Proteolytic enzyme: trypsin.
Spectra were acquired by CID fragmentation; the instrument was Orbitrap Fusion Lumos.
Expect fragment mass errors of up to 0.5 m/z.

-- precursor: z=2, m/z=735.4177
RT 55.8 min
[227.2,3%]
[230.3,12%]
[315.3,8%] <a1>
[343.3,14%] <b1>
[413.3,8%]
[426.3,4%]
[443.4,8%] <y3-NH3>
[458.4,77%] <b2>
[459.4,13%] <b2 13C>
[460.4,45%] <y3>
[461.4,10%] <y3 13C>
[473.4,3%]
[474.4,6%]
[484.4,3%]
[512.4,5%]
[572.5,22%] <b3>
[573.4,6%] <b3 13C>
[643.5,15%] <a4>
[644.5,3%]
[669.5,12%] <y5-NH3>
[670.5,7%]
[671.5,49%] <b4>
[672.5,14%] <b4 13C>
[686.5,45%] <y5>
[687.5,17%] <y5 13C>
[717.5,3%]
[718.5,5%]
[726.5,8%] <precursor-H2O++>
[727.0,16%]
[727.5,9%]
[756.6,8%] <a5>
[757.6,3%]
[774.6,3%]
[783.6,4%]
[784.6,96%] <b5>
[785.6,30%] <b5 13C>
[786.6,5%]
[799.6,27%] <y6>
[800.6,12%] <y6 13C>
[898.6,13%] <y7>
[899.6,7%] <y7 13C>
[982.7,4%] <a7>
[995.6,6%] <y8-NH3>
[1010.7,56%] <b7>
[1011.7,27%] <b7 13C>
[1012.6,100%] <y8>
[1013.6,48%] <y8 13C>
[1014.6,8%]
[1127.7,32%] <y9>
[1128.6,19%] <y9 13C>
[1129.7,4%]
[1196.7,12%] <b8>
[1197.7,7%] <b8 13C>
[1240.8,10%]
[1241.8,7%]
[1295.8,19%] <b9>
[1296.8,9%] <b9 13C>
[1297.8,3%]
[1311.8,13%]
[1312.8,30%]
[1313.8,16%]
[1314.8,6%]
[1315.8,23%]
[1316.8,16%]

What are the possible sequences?
(+229.16)-LDNVLPEWVR
Chance of being right: 0.99
Other possibilities: n/a

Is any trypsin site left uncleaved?
No.